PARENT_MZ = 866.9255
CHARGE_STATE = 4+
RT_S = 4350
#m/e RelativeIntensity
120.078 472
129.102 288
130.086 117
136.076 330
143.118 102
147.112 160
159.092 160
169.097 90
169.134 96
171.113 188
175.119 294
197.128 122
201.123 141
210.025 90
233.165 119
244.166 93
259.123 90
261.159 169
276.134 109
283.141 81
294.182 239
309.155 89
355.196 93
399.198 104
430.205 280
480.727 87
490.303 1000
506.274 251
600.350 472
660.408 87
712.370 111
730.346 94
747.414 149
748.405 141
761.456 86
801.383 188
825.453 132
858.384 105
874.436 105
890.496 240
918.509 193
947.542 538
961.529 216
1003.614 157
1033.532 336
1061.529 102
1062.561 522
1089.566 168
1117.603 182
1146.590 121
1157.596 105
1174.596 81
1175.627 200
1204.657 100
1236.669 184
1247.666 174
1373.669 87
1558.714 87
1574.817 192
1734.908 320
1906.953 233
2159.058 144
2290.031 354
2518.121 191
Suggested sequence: unknown
Neutral mass: 3463.673 Da

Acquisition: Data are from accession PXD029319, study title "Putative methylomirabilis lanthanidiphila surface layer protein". Source organism: Candidatus Methylomirabilis lanthanidiphila. The sample: material: enriched S-layer patches from bioreactor enrichment culture; medium: nitrite mineral medium with methane; extract: S-layer enrichment (SDS boiling, ultracentrifugation). The peptides result from digestion with trypsin. The measurements were made on Q Exactive.